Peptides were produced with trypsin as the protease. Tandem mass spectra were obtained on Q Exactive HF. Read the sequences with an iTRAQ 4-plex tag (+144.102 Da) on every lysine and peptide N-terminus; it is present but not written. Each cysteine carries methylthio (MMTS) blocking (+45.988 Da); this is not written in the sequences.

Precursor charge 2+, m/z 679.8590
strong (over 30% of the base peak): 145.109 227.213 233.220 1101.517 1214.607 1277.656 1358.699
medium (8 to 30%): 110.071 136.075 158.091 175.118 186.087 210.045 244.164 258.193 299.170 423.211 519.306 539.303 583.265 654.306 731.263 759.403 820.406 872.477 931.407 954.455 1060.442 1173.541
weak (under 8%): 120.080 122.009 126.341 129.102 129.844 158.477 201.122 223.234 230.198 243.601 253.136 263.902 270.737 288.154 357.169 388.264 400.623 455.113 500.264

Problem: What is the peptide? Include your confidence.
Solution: IFNWDVHQR (98%)

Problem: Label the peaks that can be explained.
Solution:
- imm H, 110.071
- imm F, 120.080
- cleaved tag, 145.109
- y1-NH3, 158.091
- y1, 175.118
- a1, 230.198
- b1, 258.193
- y3-NH3, 423.211
- b3, 519.306
- y4, 539.303
- b5, 820.406
- y7, 954.455
- y8, 1101.517
- precursor, 1358.699

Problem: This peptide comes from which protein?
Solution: Prefoldin subunit 3 (TRITD_5Av1G046060, A0A9R1AHZ7, Triticum turgidum), residues 185 to 193; it is shared, with other genes numbering 2.